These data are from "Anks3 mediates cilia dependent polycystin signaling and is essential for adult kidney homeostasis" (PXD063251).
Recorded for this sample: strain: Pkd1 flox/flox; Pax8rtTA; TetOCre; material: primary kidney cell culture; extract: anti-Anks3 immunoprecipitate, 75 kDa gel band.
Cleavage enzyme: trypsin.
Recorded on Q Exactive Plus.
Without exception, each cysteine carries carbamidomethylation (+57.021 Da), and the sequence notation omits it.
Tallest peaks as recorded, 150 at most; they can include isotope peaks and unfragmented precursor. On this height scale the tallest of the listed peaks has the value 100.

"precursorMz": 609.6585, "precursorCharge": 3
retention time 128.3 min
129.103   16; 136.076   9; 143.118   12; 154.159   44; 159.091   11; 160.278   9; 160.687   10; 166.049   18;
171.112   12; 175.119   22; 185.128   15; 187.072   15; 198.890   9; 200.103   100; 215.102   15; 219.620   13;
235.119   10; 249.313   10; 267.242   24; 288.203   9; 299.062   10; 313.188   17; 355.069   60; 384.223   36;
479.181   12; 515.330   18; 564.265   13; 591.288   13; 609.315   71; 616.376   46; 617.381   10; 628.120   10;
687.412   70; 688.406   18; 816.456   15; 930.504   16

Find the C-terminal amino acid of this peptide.
Arginine, i.e. R.

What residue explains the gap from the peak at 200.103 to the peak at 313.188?
Subtraction gives 113.085, which matches the residue mass of leucine or isoleucine (L/I) (113.084).

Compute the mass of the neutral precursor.
That works out to 1825.954 Da: (m/z − 1.00728) × 3.

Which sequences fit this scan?
AQIAVVDAENEATNLLR
Match probability: 99%

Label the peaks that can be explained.
int. AV-28 143.118, int. AV 171.112, y1 175.119, int. IA 185.128, int. DA 187.072, b2 200.103, int. VD 215.102, y2 288.203, b3 313.188, b4 384.223, y4 515.330, y5 616.376, y5 M+1 617.381, y6 687.412, y7 816.456, y8 930.504